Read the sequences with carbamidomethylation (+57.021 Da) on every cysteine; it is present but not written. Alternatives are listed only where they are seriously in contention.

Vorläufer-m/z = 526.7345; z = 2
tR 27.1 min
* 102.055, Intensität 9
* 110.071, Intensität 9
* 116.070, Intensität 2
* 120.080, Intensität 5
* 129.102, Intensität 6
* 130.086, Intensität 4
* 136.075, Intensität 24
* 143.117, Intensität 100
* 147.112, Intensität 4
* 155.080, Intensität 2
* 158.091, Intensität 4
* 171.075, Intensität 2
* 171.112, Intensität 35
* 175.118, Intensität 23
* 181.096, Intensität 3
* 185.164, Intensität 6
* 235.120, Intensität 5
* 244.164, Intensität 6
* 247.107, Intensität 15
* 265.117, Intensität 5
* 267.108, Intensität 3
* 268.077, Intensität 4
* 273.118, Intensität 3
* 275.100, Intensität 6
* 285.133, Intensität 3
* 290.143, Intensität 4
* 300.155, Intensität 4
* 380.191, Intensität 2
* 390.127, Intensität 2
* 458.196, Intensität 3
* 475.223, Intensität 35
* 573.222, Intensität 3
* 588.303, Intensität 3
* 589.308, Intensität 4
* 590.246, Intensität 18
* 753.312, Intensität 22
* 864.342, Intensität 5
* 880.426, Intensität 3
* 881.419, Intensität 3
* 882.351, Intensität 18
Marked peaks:
  102.055 immonium E
  136.075 immonium Y
  143.117 a2+
  158.091 y1-NH3+
  171.112 b2+
  175.118 y1+
  273.118 y2-NH3+
  290.143 y2+
  300.155 b3+
  458.196 y4-NH3+
  475.223 y4+
  573.222 y5-NH3+
  590.246 y5+
  753.312 y6+
  864.342 y7-H2O+
  882.351 y7+
Ranked matches:
* GIEYDGQDR, probability 0.99
Mods: none | Molecular formula: C43H65N13O18 | Intensity explained: 75% | Bond coverage: 6 of 8 | Neutral mass: 1051.454 Da | Order not fixed by the main ion series: G1-I2, G6-Q7

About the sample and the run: Enzymatic digestion was performed using trypsin. Run on Q Exactive, fragmented with HCD.